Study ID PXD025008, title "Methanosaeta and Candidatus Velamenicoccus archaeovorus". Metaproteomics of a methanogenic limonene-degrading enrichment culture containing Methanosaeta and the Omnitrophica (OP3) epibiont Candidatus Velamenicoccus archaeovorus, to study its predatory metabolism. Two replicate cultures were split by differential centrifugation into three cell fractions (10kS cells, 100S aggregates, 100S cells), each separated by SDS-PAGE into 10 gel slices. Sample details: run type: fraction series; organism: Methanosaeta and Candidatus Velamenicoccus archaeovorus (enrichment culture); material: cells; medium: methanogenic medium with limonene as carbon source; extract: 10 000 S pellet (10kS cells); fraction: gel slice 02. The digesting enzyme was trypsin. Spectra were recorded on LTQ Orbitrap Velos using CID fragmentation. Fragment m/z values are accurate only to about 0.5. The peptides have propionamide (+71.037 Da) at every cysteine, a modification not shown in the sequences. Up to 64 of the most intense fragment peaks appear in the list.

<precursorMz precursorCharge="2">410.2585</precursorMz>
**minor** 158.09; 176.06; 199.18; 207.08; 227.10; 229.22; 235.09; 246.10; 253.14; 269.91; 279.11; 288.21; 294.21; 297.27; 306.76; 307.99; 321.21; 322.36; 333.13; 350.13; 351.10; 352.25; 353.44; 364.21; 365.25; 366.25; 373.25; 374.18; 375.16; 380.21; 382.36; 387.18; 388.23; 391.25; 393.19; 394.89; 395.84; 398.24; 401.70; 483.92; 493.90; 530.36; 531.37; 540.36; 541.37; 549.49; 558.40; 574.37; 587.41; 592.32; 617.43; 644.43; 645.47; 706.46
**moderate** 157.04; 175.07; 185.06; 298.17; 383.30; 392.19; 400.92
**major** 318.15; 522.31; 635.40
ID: LALIYAR (prob. 0.98)
Modified residues: none | Calculated mass: 818.5014 Da | Error: +1.2 ppm | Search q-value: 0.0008 | Precursor neutral mass: 818.502 Da
Annotation: 157.04 y1-H2O or a2 | 175.07 y1 | 185.06 b2 | 246.10 y2 | 298.17 b3 | 318.15 y5²⁺ | 383.30 a4 | 391.25 y3-H2O | 392.19 y3-NH3 | 522.31 y4 | 574.37 b5 | 635.40 y5 | 706.46 y6